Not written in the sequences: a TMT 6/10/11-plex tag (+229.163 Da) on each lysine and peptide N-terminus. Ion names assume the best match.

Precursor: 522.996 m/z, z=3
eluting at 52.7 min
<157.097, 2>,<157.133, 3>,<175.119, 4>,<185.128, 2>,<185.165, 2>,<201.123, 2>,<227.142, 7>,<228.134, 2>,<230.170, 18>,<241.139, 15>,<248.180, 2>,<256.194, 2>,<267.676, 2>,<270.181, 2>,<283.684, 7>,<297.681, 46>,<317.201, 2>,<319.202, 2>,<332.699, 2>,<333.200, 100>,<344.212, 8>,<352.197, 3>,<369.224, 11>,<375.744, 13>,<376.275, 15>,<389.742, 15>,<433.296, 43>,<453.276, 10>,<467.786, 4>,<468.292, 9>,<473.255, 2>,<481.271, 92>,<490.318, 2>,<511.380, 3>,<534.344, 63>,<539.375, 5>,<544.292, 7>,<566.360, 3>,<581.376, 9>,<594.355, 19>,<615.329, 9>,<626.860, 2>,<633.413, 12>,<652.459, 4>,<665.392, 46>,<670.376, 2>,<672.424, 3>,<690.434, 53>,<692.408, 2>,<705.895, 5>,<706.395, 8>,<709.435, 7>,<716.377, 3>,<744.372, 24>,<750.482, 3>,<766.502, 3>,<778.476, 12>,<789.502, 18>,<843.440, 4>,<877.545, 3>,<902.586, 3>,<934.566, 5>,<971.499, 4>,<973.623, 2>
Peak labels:
  333.200 b4²⁺
  481.271 b2
  534.344 y3
  690.434 y5
  297.681 b3²⁺
  665.392 b4
  433.296 y2
  594.355 b3
  230.170 cleaved tag
  789.502 y6
  389.742 b5²⁺
  241.139 b2²⁺
  376.275 y1
  778.476 b5
  633.413 y4
  453.276 a2
  344.212 b1
  934.566 b7
  467.786 b7²⁺
  566.360 a3
  902.586 y7
  750.482 a5
  157.133 int(IA-CO)
  877.545 b6
  672.424 y5-H2O
  267.676 y3²⁺
  973.623 y8
  270.181 int(IVG)
  157.097 int(VG)
  185.128 int(IA)
  201.123 int(VT)
Putative IDs:
1. NHIAIVGVTGK | secure
Mods: only the fixed ones
Theoretical neutral mass: 1565.9659 Da
Intensity explained: 78%
Bond coverage: 10 of 10
Protein match: Transcription elongation factor SPT5 (Spt5, Q9V460)
Organism: Drosophila melanogaster
Measured neutral mass: 1565.966 Da
Order taken from the database: none

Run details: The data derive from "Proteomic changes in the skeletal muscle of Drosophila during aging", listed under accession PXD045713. The analysed material came from Drosophila melanogaster. The study asks how the skeletal muscle proteome of Drosophila changes with age, as part of work on the ubiquitin-conjugating enzyme UBE2D/eff in proteostasis. Thoraces from young (1-week) and old (8-week) male w1118 flies (5 biological replicates each) were TMT-labelled, pooled and fractionated, so every run holds all samples. Conditions of this sample: run type: fraction series; strain: w1118; material: thorax (skeletal muscle), male; mixed conditions: age 1 week and 8 weeks; fraction: 4. Protein digestion was performed with trypsin. Fragmentation was carried out by HCD, with Orbitrap Fusion as the instrument.